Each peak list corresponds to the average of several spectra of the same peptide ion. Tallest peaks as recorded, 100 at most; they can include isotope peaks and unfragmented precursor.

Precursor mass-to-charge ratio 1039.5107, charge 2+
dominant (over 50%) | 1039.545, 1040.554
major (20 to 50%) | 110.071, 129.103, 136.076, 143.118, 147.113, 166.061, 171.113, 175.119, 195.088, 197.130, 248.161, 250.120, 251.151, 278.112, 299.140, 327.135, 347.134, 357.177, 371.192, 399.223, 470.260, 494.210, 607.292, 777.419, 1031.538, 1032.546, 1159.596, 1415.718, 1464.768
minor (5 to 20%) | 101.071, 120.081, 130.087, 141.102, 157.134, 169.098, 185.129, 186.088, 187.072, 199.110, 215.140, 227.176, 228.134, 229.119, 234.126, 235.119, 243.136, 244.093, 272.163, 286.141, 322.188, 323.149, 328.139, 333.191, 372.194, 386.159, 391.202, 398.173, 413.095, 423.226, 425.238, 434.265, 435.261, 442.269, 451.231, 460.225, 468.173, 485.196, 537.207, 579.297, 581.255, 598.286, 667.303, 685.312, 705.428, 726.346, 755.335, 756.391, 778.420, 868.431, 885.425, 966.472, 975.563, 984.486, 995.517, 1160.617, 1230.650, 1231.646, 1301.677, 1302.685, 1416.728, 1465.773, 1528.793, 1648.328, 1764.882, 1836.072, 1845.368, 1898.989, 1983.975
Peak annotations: 147.113 -> y1 | 248.161 -> y2 | 434.265 -> y4 | 171.113 -> b2 | 399.223 -> b4 | 470.260 -> b5 | 966.472 -> b19^2 | 129.103 -> y1-18 | 130.087 -> y1-17 | 143.118 -> a2 | 442.269 -> a5 | 110.071 -> imm H | 120.081 -> imm F
Putative peptide: VAIDAINAAGAPHC[Phospho]FLSVTK [strong]
Bond coverage: 6 of 19 | Order not fixed by the main ion series: V1-A2, I3-D4, I6-L16, S17-V18

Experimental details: Taxon: Escherichia coli. Fragmentation type: HCD.